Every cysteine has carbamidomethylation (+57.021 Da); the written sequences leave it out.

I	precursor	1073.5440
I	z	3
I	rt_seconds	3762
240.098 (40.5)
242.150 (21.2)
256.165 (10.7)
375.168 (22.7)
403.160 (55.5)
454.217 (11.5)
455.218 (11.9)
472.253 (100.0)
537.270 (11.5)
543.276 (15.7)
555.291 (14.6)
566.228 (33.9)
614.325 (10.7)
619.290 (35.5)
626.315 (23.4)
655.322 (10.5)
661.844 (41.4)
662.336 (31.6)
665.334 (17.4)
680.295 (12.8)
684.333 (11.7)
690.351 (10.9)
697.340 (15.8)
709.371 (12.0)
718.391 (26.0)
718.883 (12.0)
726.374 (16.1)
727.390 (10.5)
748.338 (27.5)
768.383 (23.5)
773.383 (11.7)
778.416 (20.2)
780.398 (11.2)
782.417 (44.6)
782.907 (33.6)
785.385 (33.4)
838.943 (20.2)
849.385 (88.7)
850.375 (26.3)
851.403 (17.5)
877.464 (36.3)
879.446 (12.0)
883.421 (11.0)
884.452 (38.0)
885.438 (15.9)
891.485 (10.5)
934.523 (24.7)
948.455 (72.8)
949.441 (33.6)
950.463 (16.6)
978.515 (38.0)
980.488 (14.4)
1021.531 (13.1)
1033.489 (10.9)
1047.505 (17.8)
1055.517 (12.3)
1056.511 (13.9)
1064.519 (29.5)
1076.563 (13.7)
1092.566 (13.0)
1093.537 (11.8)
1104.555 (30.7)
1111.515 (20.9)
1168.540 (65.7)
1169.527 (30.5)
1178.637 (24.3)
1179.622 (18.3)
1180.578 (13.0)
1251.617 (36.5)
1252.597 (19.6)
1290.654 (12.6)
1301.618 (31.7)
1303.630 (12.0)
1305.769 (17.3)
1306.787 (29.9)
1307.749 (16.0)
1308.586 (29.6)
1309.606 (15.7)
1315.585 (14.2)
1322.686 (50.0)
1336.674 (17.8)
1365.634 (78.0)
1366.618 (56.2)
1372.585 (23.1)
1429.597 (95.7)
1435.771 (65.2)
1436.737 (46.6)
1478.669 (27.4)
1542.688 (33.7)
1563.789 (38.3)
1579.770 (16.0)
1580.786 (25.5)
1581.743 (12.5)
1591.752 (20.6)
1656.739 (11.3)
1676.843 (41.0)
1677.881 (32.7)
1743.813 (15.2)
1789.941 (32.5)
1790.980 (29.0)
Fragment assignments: {"472.253": "y4", "1429.597": "y13", "849.385": "y7", "1365.634": "b27-NH3^2", "948.455": "y8", "1168.540": "y10", "1435.771": "b15", "1322.686": "b14", "782.417": "b16^2", "661.844": "b14^2", "1563.789": "b16", "884.452": "y8-CH4SO", "1251.617": "b13", "619.290": "y5", "1542.688": "y14", "785.385": "y7-CH4SO", "748.338": "y6", "718.391": "b15^2", "768.383": "b9-H2O", "626.315": "b13^2", "1372.585": "y12", "242.150": "int. IQ", "1111.515": "y9", "838.943": "b17^2", "1252.597": "y23^2", "697.340": "b8-H2O", "543.276": "b6", "555.291": "y5-CH4SO", "1315.585": "y11", "709.371": "b15-H2O^2", "455.218": "y4-NH3", "684.333": "y6-CH4SO", "883.421": "y16-H2O^2", "614.325": "b7", "256.165": "b3"}
Proposed sequence: LAASEAATAISHQAIQILGGM[Oxidation]GYVTEM[Oxidation]PAER [99%]
Modified residues: oxidation on M21 and oxidation on M27; Elemental formula: C137H224N38O47S2; Precursor mass error: +11.0 ppm; Bond coverage: 19 of 30; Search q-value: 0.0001; Source protein: Short-chain specific acyl-CoA dehydrogenase, mitochondrial (ACADS, P16219); Precursor neutral mass: 3217.610 Da; Residues the ladder does not order: L1-A3, S4-A6, A9-Q13, P28-R31

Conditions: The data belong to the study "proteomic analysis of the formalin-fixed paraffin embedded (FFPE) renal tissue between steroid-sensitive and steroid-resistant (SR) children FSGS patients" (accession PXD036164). The biological material was derived from Homo sapiens. The sample: material: kidney biopsy, formalin-fixed paraffin-embedded; clinical group: focal segmental glomerulosclerosis (children). Digest: trypsin. How were the spectra acquired? On Q Exactive HF, using HCD.